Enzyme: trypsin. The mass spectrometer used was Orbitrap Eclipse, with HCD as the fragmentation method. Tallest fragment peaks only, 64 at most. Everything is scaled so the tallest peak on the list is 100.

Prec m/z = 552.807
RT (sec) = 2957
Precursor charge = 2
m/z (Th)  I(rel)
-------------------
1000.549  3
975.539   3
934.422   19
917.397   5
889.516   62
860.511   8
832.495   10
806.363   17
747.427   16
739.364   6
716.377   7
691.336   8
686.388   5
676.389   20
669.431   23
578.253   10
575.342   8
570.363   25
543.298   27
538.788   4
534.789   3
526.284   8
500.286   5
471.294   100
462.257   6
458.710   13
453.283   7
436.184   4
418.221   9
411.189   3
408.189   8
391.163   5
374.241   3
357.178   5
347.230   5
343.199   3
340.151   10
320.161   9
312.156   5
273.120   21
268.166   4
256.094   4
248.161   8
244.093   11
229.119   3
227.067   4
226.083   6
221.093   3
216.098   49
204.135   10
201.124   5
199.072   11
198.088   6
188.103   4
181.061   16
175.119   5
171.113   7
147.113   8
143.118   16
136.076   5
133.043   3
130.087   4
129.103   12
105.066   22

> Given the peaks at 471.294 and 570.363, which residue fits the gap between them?
The difference is 99.069, which corresponds to valine (V), residue mass 99.068.

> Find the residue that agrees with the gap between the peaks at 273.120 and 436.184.
Taking the difference yields 163.064, in agreement with tyrosine (Y), residue mass 163.063.

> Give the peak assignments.
147.113: y1 +K; 204.135: y2 +G; 374.241: y4 +GI; 471.294: y5 +P; 570.363: y6 +V; 669.431: y7 +V; 832.495: y8 +Y; 889.516: y9 +G; 216.098: b2 +SQ; 273.120: b3 +G; 436.184: b4 +Y; 129.103: y1-H2O; 130.087: y1-NH3; 1000.549: y10-NH3; 198.088: b2-H2O; 199.072: b2-NH3; 256.094: b3-NH3; 188.103: a2; 408.189: a4; 143.118: int GI-CO; 171.113: int GI; 221.093: int GY; 268.166: int PGI; 320.161: int GYV; 136.076: imm Y

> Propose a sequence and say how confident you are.
SQGYVVPGIGK
Confidence in the match: 99%
Further peaks fit a co-eluting peptide: QDLATLDVTK (2+), giving 244.093: b2; 248.161: y2; 347.230: y3; 357.178: b3; 462.257: y4; 575.342: y5; 676.389: y6; 747.427: y7; 860.511: y8; 975.539: y9